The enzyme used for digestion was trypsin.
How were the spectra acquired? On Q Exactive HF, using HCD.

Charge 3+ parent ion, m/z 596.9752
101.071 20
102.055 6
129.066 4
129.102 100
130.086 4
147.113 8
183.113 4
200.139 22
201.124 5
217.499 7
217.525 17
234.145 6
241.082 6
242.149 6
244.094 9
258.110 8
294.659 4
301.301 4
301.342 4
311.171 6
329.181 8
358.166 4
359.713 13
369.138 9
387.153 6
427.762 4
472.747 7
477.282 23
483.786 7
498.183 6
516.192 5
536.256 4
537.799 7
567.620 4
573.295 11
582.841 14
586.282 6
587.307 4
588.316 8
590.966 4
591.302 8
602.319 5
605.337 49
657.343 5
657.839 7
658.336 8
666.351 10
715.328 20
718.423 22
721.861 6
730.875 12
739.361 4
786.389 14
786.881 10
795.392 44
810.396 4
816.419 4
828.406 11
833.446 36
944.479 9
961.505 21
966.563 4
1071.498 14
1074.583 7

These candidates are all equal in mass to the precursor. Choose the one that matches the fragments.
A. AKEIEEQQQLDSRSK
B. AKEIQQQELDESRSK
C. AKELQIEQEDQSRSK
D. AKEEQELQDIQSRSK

Answer: D

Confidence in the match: high
Assignments: y_1 at 147.113 | y_2 at 234.145 | y_4 at 477.282 | y_5 at 605.337 | y_6 at 718.423 | y_6++ at 359.713 | y_7 at 833.446 | y_8 at 961.505 | y_9 at 1074.583 | y_9++ at 537.799 | y_10++ at 602.319 | y_11++ at 666.351 | y_12++ at 730.875 | y_13++ at 795.392 | y_14+++ at 573.295 | b_2 at 200.139 | b_3 at 329.181 | b_5 at 586.282 | b_6 at 715.328 | b_6++ at 358.166 | b_7 at 828.406 | b_9 at 1071.498 | b_9++ at 536.256 | y_1-H2O at 129.102 | y_1-NH3 at 130.086 | y_5-NH3 at 588.316 | y_5-NH3++ at 294.659 | y_7-NH3 at 816.419 | y_8-NH3 at 944.479 | y_8-NH3++ at 472.747 | y_11-H2O++ at 657.343 | y_11-NH3++ at 657.839 | y_12-H2O++ at 721.861 | y_13-H2O++ at 786.389 | y_13-NH3++ at 786.881 | b_2-NH3 at 183.113 | b_3-H2O at 311.171 | b_7-H2O at 810.396 | precursor-H2O+++ at 590.966 | precursor-NH3+++ at 591.302 | int(LQ) at 242.149 | int(QD) at 244.094 | int(EQ) at 258.110 | int(EEQ-H2O) at 369.138 | int(EEQ) at 387.153 | int(EEQE) at 516.192 | Imm-Q at 101.071 | Imm-E at 102.055 | y_11-NH3++ 13C at 658.336